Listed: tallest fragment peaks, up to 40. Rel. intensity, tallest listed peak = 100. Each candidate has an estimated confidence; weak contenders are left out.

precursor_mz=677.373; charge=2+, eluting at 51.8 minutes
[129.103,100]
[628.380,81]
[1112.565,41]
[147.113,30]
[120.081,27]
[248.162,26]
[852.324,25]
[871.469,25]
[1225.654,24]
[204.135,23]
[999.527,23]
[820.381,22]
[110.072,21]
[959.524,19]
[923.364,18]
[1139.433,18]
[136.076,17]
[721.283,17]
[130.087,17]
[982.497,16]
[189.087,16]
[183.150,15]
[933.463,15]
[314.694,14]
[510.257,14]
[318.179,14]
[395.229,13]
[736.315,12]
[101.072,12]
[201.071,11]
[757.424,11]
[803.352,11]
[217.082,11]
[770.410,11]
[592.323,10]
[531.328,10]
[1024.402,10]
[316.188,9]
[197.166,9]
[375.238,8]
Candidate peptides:
#1 KLGGEVFIDFTK (confident, 99%)
Modifications: none | Theoretical neutral mass: 1352.7340 Da | Cleavages seen: 7 of 11 | Source protein: Alcohol dehydrogenase 3, mitochondrial (ADH3, P07246) | Location: 240-251 | Organism: Saccharomyces cerevisiae | Precursor neutral mass: 1352.731 Da | Stretches of unproven order: G3-V6, F7-I8
Peak annotations:
[129.103,100] (y1-H2O)
[628.380,81] (?)
[1112.565,41] (y10)
[147.113,30] (y1)
[120.081,27] (immonium F)
[248.162,26] (y2)
[852.324,25] (?)
[871.469,25] (?)
[1225.654,24] (y11)
[204.135,23] (?)
[999.527,23] (?)
[820.381,22] (?)
[110.072,21] (?)
[959.524,19] (b9)
[923.364,18] (?)
[1139.433,18] (?)
[136.076,17] (?)
[721.283,17] (?)
[130.087,17] (y1-NH3)
[982.497,16] (?)
[189.087,16] (?)
[183.150,15] (?)
[933.463,15] (?)
[314.694,14] (?)
[510.257,14] (y4)
[318.179,14] (?)
[395.229,13] (y3)
[736.315,12] (?)
[101.072,12] (?)
[201.071,11] (?)
[757.424,11] (?)
[803.352,11] (?)
[217.082,11] (?)
[770.410,11] (y6)
[592.323,10] (?)
[531.328,10] (?)
[1024.402,10] (?)
[316.188,9] (?)
[197.166,9] (?)
[375.238,8] (?)

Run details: Source organism: Saccharomyces cerevisiae. Conditions of this sample: material: mitochondria; method: Orbitrap Exploris 480, DDA positive mode. Enzyme used for proteolysis: trypsin.